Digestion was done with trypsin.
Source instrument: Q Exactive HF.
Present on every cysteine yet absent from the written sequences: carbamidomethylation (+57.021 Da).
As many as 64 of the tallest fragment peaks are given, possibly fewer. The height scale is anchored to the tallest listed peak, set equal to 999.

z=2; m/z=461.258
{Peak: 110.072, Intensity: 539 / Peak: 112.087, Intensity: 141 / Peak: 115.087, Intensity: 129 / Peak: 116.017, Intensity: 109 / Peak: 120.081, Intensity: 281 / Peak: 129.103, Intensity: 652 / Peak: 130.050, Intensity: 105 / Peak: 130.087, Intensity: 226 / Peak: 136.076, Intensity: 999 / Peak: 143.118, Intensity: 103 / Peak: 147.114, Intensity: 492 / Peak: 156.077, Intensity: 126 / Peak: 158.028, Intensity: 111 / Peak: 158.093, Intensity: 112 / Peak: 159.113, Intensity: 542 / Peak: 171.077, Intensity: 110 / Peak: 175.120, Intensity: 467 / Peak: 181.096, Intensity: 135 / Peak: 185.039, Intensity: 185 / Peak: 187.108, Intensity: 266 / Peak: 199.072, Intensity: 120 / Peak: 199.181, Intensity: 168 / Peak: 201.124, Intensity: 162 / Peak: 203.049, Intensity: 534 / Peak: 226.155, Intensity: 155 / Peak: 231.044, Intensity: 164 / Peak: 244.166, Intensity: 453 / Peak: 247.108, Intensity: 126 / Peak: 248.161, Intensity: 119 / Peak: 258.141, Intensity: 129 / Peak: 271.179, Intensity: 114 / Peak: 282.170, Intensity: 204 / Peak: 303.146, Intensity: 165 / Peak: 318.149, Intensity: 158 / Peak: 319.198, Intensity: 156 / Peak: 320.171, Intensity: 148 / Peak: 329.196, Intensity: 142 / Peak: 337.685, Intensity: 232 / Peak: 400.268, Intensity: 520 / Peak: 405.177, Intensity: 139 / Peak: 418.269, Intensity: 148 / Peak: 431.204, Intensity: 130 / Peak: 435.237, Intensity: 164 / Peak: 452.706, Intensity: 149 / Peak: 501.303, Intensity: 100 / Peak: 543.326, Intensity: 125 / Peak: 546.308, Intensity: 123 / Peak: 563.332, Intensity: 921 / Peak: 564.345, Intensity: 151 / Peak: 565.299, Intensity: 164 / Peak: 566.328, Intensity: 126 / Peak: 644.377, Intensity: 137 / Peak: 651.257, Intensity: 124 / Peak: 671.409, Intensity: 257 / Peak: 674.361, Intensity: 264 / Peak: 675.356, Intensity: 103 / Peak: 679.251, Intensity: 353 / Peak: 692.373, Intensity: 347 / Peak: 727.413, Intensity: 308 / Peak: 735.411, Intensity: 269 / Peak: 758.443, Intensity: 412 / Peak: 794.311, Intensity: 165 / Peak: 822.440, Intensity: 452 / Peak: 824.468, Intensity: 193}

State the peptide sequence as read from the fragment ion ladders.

The neutral mass of the precursor (m/z 461.258, 2+) is 920.501 Da.

We read the y series from the C-terminus, starting from water plus a proton (19.018):
y1 147.114: +128.096 = K
y2 248.161: +101.047 = T
y3 319.198: +71.037 = A
y4 418.269: +99.071 = V
y5 565.299: +147.030 = M(+15.99)
y7 735.411: +170.112 = possibly A + V, or G + L/I
y8 822.440: +87.029 = S
From the last y ion to the intact peptide (MH+): 99.07 = V

The b-ion series, read from the N-terminus, with a start of 1.007 (one proton):
b2 187.108: +186.101 = possibly S + V
b 674.361: +487.253 = an unassigned stretch
From the last b ion up to MH+ less water: 229.14 = possibly K + T

So far the sequence reads VS[170.112]M(+15.99)VATK, with masses in place of the unread parts.

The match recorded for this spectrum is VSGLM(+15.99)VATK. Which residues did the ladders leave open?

- GL: calculated 170.106, observed 170.112
Its calculated mass is 920.500 Da, and the precursor gives 920.501.

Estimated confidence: almost certain
Annotated peaks: 129.103 = y1-H2O; 130.087 = y1-NH3; 147.114 = y1; 159.113 = a2; 187.108 = b2; 201.124 = y4-NH3^2; 248.161 = y2; 318.149 = internal GLM(+15.99); 319.198 = y3; 418.269 = y4; 501.303 = y5-CH4SO; 565.299 = y5; 671.409 = y7-CH4SO; 674.361 = b7; 735.411 = y7; 758.443 = y8-CH4SO; 822.440 = y8